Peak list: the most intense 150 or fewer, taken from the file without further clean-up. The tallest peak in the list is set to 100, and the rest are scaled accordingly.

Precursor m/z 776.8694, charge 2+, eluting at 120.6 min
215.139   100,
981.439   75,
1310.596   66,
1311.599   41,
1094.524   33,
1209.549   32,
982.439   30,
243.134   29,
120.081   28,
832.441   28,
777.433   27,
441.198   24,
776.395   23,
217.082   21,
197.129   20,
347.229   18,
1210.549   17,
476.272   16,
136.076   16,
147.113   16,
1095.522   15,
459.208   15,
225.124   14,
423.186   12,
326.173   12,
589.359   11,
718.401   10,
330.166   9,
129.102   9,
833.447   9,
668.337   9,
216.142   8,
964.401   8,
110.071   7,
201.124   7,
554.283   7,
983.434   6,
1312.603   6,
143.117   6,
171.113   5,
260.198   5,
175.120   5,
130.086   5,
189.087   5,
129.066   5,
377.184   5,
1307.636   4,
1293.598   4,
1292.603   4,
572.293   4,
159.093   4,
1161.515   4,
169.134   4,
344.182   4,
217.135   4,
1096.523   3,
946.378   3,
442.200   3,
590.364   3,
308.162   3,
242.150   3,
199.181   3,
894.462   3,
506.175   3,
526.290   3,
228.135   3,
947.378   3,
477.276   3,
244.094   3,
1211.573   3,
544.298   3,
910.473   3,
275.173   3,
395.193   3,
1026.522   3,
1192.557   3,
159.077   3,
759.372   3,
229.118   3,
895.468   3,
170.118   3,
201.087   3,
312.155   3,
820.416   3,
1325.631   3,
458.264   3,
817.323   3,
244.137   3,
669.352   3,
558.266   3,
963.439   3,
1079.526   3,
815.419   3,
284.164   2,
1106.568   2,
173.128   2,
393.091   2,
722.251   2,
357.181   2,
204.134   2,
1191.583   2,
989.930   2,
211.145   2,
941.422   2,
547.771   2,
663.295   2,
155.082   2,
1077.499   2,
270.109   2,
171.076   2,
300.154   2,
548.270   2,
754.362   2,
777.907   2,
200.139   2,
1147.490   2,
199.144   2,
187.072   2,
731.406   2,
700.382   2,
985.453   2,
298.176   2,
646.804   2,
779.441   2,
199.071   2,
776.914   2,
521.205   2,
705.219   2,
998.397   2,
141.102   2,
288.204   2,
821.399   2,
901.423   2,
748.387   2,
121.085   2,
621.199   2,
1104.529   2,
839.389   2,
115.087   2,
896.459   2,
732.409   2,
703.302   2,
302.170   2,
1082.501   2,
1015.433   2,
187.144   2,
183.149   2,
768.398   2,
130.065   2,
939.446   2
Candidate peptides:
1) EITDLC[Methylthio]NELESLK 0.99
Mods: methylthio (MMTS) blocking on C6
Molecular formula: C64H109N15O25S2
Calculated mass: 1551.7160 Da
Precursor error: +5.3 ppm
Intensity explained: 66%
Bonds covered: 11 of 12
Source protein: Kinectin 1 (Ktn1, A0A8I6A4W2)
Position in protein: 981-993
Organism: Rattus norvegicus
Neutral mass: 1551.724 Da
What each peak is: 129.102 -> y1-H2O | 130.086 -> y1-NH3 | 147.113 -> y1 | 173.128 -> internal SL-CO | 189.087 -> internal TD-CO | 199.071 -> internal TD-H2O | 201.124 -> internal SL | 215.139 -> a2 | 216.142 -> a2 iso1 | 217.082 -> internal TD | 225.124 -> b2-H2O | 229.118 -> internal DL | 243.134 -> b2 | 244.094 -> internal NE | 244.137 -> b2 iso1 | 260.198 -> y2 | 312.155 -> internal ITD-H2O | 326.173 -> b3-H2O | 330.166 -> internal ITD | 344.182 -> b3 | 347.229 -> y3 | 393.091 -> internal C[Methylthio]NE | 441.198 -> b4-H2O | 442.200 -> b4-H2O iso1 | 458.264 -> y4-H2O | 459.208 -> b4 | 476.272 -> y4 | 477.276 -> y4 iso1 | 506.175 -> internal LC[Methylthio]NE | 544.298 -> a5 | 554.283 -> b5-H2O | 572.293 -> b5 | 589.359 -> y5 | 590.364 -> y5 iso1 | 700.382 -> y6-H2O | 718.401 -> y6 | 815.419 -> y7-NH3 | 817.323 -> b7-H2O | 832.441 -> y7 | 833.447 -> y7 iso1 | 981.439 -> y8 | 982.439 -> y8 iso1 | 983.434 -> y8 iso2 | 1077.499 -> y9-NH3 | 1094.524 -> y9 | 1095.522 -> y9 iso1 | 1096.523 -> y9 iso2 | 1209.549 -> y10 | 1210.549 -> y10 iso1 | 1310.596 -> y11 | 1311.599 -> y11 iso1 | 1312.603 -> y11 iso2

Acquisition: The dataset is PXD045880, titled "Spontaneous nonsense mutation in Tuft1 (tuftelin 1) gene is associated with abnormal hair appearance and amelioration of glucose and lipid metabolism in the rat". Sample source (organism): Rattus norvegicus. Sample conditions: strain: BXH6 recombinant inbred; material: liver; genotype: wild type. Proteins were subjected to digestion with trypsin. The spectra come from Orbitrap Exploris 480, and fragmentation was by HCD.